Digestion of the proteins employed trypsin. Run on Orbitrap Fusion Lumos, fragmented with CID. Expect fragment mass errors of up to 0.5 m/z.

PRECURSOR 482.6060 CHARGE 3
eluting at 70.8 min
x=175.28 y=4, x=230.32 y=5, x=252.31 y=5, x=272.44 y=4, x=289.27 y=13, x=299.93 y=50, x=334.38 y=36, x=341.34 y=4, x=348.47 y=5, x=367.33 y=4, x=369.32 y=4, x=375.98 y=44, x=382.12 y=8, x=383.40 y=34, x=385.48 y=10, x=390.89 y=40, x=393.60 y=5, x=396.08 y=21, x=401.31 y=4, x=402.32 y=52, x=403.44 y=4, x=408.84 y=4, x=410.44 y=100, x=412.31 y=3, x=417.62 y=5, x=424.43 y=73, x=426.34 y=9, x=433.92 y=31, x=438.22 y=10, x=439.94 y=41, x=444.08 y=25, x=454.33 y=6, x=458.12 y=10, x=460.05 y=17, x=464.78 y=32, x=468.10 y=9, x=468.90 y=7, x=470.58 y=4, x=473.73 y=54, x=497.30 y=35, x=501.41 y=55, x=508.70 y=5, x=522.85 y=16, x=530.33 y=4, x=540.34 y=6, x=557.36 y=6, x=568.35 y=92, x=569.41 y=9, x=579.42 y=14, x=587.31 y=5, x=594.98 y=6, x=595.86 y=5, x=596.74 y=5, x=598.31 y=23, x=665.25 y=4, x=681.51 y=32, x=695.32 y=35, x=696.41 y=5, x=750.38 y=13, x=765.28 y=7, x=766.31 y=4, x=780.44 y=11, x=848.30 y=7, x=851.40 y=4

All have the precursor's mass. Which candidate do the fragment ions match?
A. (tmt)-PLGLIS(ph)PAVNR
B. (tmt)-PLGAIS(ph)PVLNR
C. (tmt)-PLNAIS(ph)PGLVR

B
How many b and y ions match? 5 for A, 13 for B and 3 for C.

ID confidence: secure
Peak identities: 175.28 is y1, 289.27 is y2, 299.93 is y5^2, 334.38 is y6-H3PO4^2, 341.34 is b5^2, 375.98 is b6-H3PO4^2, 383.40 is y6^2, 390.89 is y7-H3PO4^2, 402.32 is y3, 403.44 is y3 iso1, 412.31 is a2, 426.34 is y8-H3PO4^2, 439.94 is y7^2, 473.73 is b7^2 or b8-H3PO4^2, 497.30 is b3, 501.41 is y4, 522.85 is b8^2, 530.33 is b9-H3PO4^2, 568.35 is b4, 569.41 is b4 iso1, 579.42 is b9^2, 598.31 is y5, 681.51 is b5, 750.38 is b6-H3PO4, 765.28 is y6, 766.31 is y6 iso1, 780.44 is y7-H3PO4